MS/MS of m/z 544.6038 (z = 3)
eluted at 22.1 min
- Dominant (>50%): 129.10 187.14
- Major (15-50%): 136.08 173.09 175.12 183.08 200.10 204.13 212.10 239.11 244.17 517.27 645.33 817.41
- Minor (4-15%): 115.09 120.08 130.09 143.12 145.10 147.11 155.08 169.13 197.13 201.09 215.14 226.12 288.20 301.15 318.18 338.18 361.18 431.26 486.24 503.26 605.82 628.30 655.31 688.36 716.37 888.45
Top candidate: AQAEATTAATAQGVADR [high]
Matched intensity: 30%
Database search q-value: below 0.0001
Protein: 60S ribosomal protein L7 (PTTT1_LOCUS23247, A0A8J9T5X0)
Neutral mass: 1630.790 Da
Order taken from the database: A1-Q2, A3-A8, G13-V14, A15-D16
Annotated peaks: y1 at 175.12, y3 at 361.18, y5 at 517.27, y6 at 645.33, y7 at 716.37, y8 at 817.41, y9 at 888.45, b2 at 200.10, y6-NH3 at 628.30, b2-NH3 at 183.08, internal TAQ at 301.15

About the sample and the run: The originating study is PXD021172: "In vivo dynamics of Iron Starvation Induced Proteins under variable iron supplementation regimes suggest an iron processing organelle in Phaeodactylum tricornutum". Origin (species): Phaeodactylum tricornutum. Sample details: material: cells. Cleaved with trypsin. The data come from Q Exactive Plus.